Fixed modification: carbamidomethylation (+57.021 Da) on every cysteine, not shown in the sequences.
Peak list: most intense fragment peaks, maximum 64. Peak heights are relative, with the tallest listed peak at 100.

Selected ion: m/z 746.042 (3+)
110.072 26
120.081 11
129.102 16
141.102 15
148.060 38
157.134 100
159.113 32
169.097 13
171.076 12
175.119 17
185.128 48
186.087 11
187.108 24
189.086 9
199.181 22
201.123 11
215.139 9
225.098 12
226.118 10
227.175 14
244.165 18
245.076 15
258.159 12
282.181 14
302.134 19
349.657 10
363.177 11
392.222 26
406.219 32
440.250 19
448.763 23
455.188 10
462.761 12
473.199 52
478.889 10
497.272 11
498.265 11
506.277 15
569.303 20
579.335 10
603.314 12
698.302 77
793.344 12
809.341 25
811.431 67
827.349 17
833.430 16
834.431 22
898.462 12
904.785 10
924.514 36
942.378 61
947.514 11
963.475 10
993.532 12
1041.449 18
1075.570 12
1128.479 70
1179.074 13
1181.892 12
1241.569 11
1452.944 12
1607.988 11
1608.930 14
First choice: ALPASK(gg)AELISVDEPQHSTE
Probability: 98%
Modified residues: a diglycine remnant of ubiquitin on K6
Matched intensity: 56%
Backbone bonds with an ion: 11 of 19
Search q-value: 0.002
Taxon: Phaffia rhodozyma
Neutral mass: 2235.104 Da
Specificity: one end was not made by the enzyme
Order not fixed by the main ion series: A1-L2, A4-S5, K6-L9, P15-Q16, H17-T19
Fragment annotation:
110.072 26 immonium H
120.081 11 unassigned
129.102 16 unassigned
141.102 15 int PA-CO
148.060 38 y1
157.134 100 a2
159.113 32 int SV-CO
169.097 13 int PA
171.076 12 int ST-H2O
175.119 17 unassigned
185.128 48 b2
186.087 11 unassigned
187.108 24 int SV
189.086 9 int ST
199.181 22 int LI-CO
201.123 11 int IS
215.139 9 unassigned
225.098 12 int HS
226.118 10 int PQ
227.175 14 int LI
244.165 18 unassigned
245.076 15 int DE
258.159 12 unassigned
282.181 14 b3
302.134 19 int SVD
349.657 10 y6^2
363.177 11 int PQH
392.222 26 unassigned
406.219 32 unassigned
440.250 19 b5
448.763 23 unassigned
455.188 10 y4-H2O
462.761 12 unassigned
473.199 52 y4
478.889 10 unassigned
497.272 11 unassigned
498.265 11 int PASK(gg)
506.277 15 unassigned
569.303 20 int PASK(gg)A
579.335 10 unassigned
603.314 12 unassigned
698.302 77 unassigned
793.344 12 unassigned
809.341 25 y7-H2O
811.431 67 unassigned
827.349 17 y7
833.430 16 unassigned
834.431 22 unassigned
898.462 12 unassigned
904.785 10 unassigned
924.514 36 unassigned
942.378 61 y8
947.514 11 unassigned
963.475 10 unassigned
993.532 12 unassigned
1041.449 18 y9
1075.570 12 unassigned
1128.479 70 y10
1179.074 13 unassigned
1181.892 12 unassigned
1241.569 11 y11
1452.944 12 unassigned
1607.988 11 unassigned
1608.930 14 unassigned

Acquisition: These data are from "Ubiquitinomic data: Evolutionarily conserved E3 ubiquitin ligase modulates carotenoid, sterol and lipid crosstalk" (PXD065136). Sample: Phaffia rhodozyma. Recorded for this sample: strain: CBS 6938; genotype: wild type; material: cells; time: 12 h culture; extract: K-ε-GG ubiquitin remnant peptide enrichment. Protease used: trypsin. Recorded with HCD fragmentation (instrument: Q Exactive HF-X).